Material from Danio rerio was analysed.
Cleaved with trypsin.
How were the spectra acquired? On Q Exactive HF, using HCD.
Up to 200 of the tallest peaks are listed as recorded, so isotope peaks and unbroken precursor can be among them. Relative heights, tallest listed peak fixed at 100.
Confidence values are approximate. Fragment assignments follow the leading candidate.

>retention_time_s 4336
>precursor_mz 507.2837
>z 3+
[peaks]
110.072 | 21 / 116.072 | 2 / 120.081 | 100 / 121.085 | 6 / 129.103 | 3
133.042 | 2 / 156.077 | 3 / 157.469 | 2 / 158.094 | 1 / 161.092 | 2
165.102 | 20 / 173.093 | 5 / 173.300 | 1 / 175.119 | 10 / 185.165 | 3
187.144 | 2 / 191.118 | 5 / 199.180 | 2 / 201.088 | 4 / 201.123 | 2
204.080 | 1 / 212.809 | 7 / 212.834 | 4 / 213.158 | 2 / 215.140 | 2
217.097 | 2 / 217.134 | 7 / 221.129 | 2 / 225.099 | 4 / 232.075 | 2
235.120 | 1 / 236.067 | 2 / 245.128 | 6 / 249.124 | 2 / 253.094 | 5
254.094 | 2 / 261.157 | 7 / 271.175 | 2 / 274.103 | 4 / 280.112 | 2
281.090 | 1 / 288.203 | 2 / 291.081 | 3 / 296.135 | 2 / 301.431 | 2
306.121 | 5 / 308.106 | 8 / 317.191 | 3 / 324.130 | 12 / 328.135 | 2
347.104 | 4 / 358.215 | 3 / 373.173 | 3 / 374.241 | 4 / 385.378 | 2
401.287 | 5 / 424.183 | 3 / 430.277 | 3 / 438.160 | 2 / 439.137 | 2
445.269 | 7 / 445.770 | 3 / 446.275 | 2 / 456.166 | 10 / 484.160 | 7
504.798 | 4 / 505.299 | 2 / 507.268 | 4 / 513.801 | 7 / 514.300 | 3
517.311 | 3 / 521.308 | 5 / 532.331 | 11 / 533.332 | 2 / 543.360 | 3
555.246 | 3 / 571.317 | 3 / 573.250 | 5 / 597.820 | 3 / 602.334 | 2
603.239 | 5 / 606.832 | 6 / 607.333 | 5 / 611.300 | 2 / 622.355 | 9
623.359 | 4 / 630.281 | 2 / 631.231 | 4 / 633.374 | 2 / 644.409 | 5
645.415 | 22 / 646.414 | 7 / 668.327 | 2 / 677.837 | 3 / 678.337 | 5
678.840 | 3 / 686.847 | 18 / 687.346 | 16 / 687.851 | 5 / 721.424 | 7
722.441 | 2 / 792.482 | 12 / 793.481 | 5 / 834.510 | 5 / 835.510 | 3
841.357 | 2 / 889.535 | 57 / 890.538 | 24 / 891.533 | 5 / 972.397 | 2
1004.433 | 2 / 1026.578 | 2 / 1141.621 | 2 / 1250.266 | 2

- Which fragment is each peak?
  immonium F: 120.081
immonium F 13C: 121.085
y1-H2O: 129.103
a2: 173.093
b2: 201.088
y2: 261.157
internal-TGD: 274.103
internal-TGDV: 373.173
y3: 374.241
b5-H2O: 456.166
y4: 521.308
b6-H2O: 555.246
b6: 573.250
y5: 622.355
y5 13C: 623.359
b7-H2O: 668.327
y6: 721.424
y7: 834.510
y7 13C: 835.510

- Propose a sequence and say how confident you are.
  AETGDVIIVTFLNK
Match confidence: very high
Probable second peptide in the scan: FC[Carbamidomethyl]ADHPFLMLIR [z=3] - y1 175.119, y2 288.203, b2 308.106, y3 401.287, y4 532.331, b5 631.231, y5 645.415, y6 792.482, y7 889.535, y9 1141.621